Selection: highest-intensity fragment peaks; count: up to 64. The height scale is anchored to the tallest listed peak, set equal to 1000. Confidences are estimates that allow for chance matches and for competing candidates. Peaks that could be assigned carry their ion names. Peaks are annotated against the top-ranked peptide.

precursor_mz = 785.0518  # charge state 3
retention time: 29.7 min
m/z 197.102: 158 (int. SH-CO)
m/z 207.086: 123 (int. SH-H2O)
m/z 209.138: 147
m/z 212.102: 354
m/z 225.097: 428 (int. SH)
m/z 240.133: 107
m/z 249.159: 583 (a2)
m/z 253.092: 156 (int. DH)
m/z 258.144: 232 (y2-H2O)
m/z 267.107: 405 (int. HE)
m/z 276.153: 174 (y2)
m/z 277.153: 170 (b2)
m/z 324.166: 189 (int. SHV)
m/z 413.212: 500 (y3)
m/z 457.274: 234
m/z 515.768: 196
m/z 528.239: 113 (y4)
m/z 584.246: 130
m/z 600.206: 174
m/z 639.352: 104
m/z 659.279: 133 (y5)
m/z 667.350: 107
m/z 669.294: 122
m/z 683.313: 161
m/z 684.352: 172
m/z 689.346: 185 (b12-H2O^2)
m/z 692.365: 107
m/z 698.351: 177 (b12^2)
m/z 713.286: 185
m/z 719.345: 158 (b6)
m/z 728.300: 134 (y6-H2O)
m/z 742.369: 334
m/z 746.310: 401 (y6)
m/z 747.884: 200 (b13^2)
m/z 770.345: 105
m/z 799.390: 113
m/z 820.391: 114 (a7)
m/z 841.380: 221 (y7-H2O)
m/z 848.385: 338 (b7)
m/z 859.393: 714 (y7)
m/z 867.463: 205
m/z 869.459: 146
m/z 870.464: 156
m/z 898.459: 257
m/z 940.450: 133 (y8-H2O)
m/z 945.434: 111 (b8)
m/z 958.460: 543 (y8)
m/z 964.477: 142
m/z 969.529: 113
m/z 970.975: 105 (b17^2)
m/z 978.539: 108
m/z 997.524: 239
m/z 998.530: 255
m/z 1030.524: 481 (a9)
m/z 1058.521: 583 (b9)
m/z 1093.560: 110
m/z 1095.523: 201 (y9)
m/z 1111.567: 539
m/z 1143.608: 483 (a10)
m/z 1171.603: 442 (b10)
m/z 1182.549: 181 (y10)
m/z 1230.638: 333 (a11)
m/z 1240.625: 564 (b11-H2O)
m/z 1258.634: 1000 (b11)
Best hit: YLDGNREPIISHVISMDHEK
Chance of being right: 99%
Also possible: none in contention
Mods: none; Mass error: -8.3 ppm; Explained intensity: 69%; Backbone bonds with an ion: 14 of 19; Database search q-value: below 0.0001; Protein match: DNA gyrase subunit B (gyrB, A5FHP2); Organism: Flavobacterium johnsoniae; Precursor neutral mass: 2352.134 Da

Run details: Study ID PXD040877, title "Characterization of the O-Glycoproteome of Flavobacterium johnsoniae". Organism of origin: Flavobacterium johnsoniae UW101. Digestion enzyme: trypsin. Analysis was carried out on Orbitrap Fusion Lumos.